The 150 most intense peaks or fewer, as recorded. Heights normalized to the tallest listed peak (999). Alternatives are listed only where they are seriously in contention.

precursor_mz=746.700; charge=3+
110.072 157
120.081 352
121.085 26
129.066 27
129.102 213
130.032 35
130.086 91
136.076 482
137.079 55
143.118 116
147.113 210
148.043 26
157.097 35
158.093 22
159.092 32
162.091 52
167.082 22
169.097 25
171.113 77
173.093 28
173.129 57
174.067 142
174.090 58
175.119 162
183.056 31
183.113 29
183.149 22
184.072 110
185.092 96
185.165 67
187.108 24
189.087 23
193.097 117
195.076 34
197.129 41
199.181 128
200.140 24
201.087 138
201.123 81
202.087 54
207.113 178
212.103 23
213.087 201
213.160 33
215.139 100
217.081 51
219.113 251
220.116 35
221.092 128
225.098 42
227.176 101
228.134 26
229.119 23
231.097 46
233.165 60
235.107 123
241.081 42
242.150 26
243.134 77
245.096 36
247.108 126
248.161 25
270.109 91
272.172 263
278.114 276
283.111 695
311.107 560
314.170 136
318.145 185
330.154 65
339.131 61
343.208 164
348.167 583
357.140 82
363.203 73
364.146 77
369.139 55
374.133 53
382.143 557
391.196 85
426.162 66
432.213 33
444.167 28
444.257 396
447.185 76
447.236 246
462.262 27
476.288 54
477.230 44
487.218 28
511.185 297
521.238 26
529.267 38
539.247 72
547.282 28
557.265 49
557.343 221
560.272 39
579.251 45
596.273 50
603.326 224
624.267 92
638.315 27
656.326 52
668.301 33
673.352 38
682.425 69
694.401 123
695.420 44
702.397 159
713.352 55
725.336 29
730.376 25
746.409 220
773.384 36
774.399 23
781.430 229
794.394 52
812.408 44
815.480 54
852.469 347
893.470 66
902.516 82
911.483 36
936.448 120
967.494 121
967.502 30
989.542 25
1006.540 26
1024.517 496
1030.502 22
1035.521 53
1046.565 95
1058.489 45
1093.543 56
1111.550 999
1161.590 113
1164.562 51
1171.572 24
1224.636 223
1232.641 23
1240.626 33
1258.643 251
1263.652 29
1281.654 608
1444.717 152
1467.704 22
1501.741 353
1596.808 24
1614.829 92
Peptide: M(ox)YAEILGYGLSGDASHITAPR (almost certain)
Modifications: oxidation on M1
Chemical formula: C98H152N26O32S
Calculated mass: 2237.0787 Da
Explained intensity: 61%
Cleavages seen: 19 of 20
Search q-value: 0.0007
Neutral mass: 2237.078 Da
Order not shown by the fragments: M1-Y2
Assigned peaks:
* 110.072 = imm. H
* 136.076 = imm. Y
* 137.079 = imm. Y M+1
* 143.118 = LG-CO internal
* 158.093 = y1-NH3
* 169.097 = AP internal
* 171.113 = LG internal
* 173.093 = TA internal
* 173.129 = LS-CO internal
* 175.119 = y1
* 183.113 = LS-H2O internal
* 193.097 = GY-CO internal
* 197.129 = IT-H2O internal
* 199.181 = IL-CO internal
* 201.087 = AE internal
* 201.123 = LS internal
* 207.113 = YA-CO internal
* 215.139 = IT internal
* 221.092 = GY internal
* 225.098 = SH internal
* 227.176 = IL internal
* 235.107 = YA internal
* 243.134 = EI internal
* 247.108 = b2-CH4SO
* 272.172 = y2
* 278.114 = GYG internal
* 283.111 = a2
* 311.107 = b2
* 314.170 = AEI internal
* 318.145 = b3-CH4SO
* 343.208 = y3
* 382.143 = b3
* 391.196 = LGYG internal
* 444.257 = y4
* 447.185 = b4-CH4SO
* 511.185 = b4
* 557.343 = y5
* 560.272 = b5-CH4SO
* 596.273 = a5
* 624.267 = b5
* 673.352 = b6-CH4SO
* 694.401 = y6
* 730.376 = b7-CH4SO
* 781.430 = y7
* 852.469 = y8
* 967.494 = y9
* 1024.517 = y10
* 1093.543 = y11-H2O
* 1111.550 = y11
* 1224.636 = y12
* 1263.652 = y13-H2O
* 1281.654 = y13
* 1444.717 = y14
* 1501.741 = y15
* 1596.808 = y16-H2O
* 1614.829 = y16

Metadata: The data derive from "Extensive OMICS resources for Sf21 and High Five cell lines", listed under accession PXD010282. Organisms in this study: Spodoptera frugiperda and Trichoplusia ni. Sample conditions: strain: Sf21; material: cells; extract: tryptic peptides, high pH reversed-phase prefractionated; method: MaxQuant Andromeda peak list, HCD FTMS. The proteins had been digested by trypsin. Processing: isotope clusters collapsed and converted to charge 1; other peaks left as measured.